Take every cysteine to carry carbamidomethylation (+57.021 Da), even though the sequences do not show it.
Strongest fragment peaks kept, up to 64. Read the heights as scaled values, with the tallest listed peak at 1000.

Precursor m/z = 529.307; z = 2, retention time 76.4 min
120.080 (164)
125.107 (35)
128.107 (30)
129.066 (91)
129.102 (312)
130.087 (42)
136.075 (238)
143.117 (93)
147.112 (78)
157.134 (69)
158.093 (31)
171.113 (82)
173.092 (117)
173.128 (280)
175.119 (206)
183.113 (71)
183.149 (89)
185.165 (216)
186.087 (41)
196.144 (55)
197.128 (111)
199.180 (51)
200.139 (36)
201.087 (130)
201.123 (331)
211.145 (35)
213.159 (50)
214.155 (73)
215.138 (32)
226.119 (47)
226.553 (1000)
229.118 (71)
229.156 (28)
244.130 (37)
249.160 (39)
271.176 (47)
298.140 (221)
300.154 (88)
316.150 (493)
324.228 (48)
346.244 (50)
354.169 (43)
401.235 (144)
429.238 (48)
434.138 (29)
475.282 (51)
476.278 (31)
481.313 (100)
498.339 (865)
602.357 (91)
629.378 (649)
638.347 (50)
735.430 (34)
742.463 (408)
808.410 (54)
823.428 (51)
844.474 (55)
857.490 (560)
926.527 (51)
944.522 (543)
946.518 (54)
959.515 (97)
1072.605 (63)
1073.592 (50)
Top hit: LSDIMPILR (0.99)
Chemical formula: C47H84N12O13S
Monoisotopic mass: 1056.6002 Da
Bonds covered: 6 of 8
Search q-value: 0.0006
Taxon: Fervidobacterium changbaicum
Order not shown by the fragments: P6-L8
Peaks accounted for:
m/z 158.09: y1-NH3
m/z 173.13: a2
m/z 175.12: y1
m/z 183.11: b2-H2O
m/z 183.15: int. PI-CO
m/z 201.12: b2
m/z 211.15: int. PI
m/z 229.12: int. DI
m/z 271.18: y2-NH3
m/z 298.14: b3-H2O
m/z 316.15: b3
m/z 324.23: int. PIL
m/z 401.24: a4
m/z 429.24: b4
m/z 481.31: y4-NH3
m/z 498.34: y4
m/z 629.38: y5
m/z 742.46: y6
m/z 857.49: y7
m/z 944.52: y8

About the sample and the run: Material from Fervidobacterium changbaicum was analysed. Comparative shotgun proteomics of the thermophilic bacterium Fervidobacterium changbaicum CBS-1 grown anaerobically on chicken feather or glucose as sole carbon source. Cellular proteome and exoproteome were analysed to find enzymes involved in feather keratin degradation. The sample: strain: CBS-1; genome: CP026721. The digesting enzyme was trypsin. Run on Orbitrap Exploris 480.